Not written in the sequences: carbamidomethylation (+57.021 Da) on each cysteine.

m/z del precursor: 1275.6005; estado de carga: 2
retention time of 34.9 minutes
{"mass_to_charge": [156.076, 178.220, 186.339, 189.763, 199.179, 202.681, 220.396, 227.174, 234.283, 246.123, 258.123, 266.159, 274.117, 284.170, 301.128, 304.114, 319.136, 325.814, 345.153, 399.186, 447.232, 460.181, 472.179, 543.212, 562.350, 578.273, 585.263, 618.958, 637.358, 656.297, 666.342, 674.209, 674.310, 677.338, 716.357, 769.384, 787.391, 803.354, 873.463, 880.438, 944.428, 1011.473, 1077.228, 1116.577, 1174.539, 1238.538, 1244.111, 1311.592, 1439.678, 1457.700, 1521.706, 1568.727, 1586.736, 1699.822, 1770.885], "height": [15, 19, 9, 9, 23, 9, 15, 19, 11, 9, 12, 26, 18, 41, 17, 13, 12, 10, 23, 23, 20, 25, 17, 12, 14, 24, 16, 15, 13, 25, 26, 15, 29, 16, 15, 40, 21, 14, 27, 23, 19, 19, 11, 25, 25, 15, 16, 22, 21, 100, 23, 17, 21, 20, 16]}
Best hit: ILTDSWALEPEDKDM(ox)IVMYHK [90%]
Chemical formula: C114H176N26O36S2; Theoretical neutral mass: 2549.2182 Da; Intensity explained: 47%; Bonds covered: 8 of 20; From protein: Saccharopine dehydrogenase (NADP(+), L-lysine-forming) (Fjoh_1364, A5FK66); Protein positions: 343-363; Species: Flavobacterium johnsoniae
Labelled peaks: y(12)-64 = 1457.700 | y(2) = 284.170 | b(7)-18 = 769.384 | y(7)-64 = 873.463 | y(2)-18 = 266.159 | y(9)-64 = 1116.577 | internal DSWA = 460.181 | y(4) = 578.273 | internal SWA = 345.153 | y(12) = 1521.706 | a(2) = 199.179 | b(7) = 787.391 | y(13)-64 = 1586.736 | y(3) = 447.232 | y(14)-64 = 1699.822 | b(2) = 227.174 | y(5) = 677.338 | b(6) = 716.357 | internal TDS = 304.114

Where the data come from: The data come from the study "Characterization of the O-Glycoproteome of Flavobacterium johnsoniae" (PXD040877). The sample material stems from Flavobacterium johnsoniae UW101. The sample: strain: UW101; material: soluble fraction; extract: SDS-PAGE gel bands, trypsin digest. The digest was prepared with trypsin. Mass spectrometer used: Orbitrap Fusion Lumos.